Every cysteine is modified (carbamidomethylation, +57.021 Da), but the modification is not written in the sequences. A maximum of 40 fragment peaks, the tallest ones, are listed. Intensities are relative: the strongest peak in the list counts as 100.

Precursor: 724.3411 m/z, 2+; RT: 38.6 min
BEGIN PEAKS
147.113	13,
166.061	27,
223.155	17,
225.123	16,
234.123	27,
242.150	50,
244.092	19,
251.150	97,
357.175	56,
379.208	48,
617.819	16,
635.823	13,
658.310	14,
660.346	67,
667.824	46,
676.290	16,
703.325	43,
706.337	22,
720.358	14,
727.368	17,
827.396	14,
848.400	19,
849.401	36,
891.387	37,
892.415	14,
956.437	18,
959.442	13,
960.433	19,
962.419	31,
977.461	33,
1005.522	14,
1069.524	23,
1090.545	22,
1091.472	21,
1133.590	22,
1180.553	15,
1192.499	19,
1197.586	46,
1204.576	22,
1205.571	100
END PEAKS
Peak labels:
mz,ion
147.113,y_1 +K
703.325,y_7
891.387,y_9 +GM
962.419,y_10 +A
1091.472,y_11 +E
1192.499,y_12 +T
Best hit: AALTEAGMPESAGDK
P(correct): 0.90
Precursor error: +1.1 ppm
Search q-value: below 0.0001
From protein: (E3-independent) E2 ubiquitin-conjugating enzyme (UBE2O, F1N3I3)
Location: 1273-1287
Order not fixed by the main ion series: A1-L3, G7-M8, P9-D14
Likely also present: IHQIEYAM[+15.9949]EAVK, 2+, precursor 724.37. Ions: b_2 251.150, b_3 379.208, y_7 827.396, y_8 956.437, y_9 1069.524, y_10 1197.586

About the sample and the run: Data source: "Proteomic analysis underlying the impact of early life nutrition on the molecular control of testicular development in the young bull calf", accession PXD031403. The biological source of the sample is Bos taurus. Conditions of this sample: material: testes parenchyma. Enzyme: trypsin. For these measurements the instrument was Q Exactive and fragmentation was done by HCD.